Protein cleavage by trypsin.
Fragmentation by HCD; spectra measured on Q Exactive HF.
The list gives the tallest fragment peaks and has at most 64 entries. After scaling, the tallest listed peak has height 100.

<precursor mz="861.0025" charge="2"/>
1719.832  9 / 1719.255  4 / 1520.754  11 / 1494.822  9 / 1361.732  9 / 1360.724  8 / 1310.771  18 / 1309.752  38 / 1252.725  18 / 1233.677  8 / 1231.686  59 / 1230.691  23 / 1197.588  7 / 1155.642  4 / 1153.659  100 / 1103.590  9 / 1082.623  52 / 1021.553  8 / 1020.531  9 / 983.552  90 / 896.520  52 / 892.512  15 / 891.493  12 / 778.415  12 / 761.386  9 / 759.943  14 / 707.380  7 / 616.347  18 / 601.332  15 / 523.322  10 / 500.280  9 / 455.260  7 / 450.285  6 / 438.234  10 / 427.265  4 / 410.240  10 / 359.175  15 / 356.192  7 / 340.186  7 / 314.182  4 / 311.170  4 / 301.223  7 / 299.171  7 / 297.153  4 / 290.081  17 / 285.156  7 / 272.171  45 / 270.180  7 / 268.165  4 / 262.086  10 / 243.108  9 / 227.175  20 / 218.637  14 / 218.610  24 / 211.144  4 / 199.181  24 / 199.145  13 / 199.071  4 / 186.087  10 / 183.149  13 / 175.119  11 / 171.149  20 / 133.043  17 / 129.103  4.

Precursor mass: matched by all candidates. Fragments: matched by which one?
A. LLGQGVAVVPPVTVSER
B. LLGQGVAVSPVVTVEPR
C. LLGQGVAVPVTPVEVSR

Answer: B
How many b and y ions match? 8 for A, 12 for B and 8 for C.

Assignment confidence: high, 99%
Fragment matches:
- 175.119: y1+
- 272.171: y2+
- 500.280: y4+
- 601.332: y5+
- 896.520: y8+
- 983.552: y9+
- 1082.623: y10+
- 1153.659: y11+
- 1252.725: y12+
- 1309.752: y13+
- 1494.822: y15+
- 227.175: b2+
- 199.181: a2+
- 171.149: int(VV-CO)
- 186.087: int(GQ)
- 199.145: int(VV)
- 243.108: int(GQG)
- 270.180: int(VAV)
- 285.156: int(QGV)
- 299.171: int(LGQ)
- 356.192: int(LGQG)